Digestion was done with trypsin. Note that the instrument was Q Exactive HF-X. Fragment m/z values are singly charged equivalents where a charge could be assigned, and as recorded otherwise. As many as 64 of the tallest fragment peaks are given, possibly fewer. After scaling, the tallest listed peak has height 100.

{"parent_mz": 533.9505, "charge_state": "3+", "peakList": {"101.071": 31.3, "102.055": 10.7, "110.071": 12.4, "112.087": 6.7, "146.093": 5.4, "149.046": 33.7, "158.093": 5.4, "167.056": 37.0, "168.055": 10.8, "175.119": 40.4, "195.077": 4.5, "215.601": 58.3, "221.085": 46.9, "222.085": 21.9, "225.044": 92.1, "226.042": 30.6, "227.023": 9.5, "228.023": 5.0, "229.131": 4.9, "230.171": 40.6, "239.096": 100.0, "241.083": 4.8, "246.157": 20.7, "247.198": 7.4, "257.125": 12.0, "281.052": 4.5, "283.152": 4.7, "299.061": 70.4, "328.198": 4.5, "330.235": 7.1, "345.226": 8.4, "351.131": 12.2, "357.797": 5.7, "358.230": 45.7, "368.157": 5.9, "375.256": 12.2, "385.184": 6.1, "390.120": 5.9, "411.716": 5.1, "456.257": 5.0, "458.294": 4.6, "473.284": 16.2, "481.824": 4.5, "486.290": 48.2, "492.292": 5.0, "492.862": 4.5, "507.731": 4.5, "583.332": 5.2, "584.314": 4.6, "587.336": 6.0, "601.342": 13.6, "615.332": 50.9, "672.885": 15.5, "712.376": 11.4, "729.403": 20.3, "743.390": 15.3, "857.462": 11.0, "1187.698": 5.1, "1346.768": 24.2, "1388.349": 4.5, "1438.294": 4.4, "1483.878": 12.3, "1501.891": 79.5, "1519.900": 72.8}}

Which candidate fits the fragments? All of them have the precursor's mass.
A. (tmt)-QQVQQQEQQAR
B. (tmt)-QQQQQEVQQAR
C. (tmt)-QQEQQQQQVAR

C, i.e. (tmt)-QQEQQQQQVAR.

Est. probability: 99%
Peak assignments: y1 +R = 175.119; y2 +A = 246.157; y3 +V = 345.226; y4 +Q = 473.284; y5 +Q = 601.342; y6 +Q = 729.403; y7 +Q = 857.462; b1 +(tmt)-Q = 358.230; b2 +Q = 486.290; b3 +E = 615.332; b4 +Q = 743.390; y1-NH3 = 158.093; y2-NH3 = 229.131; y3-NH3 = 328.198; y4-NH3 = 456.257; y5-NH3 = 584.314; y6-NH3 = 712.376; a1 = 330.235; a2 = 458.294; a3 = 587.336; internal QQQ = 385.184; Q immonium = 101.071; E immonium = 102.055; R-NH3 immonium = 112.087; tag ion = 230.171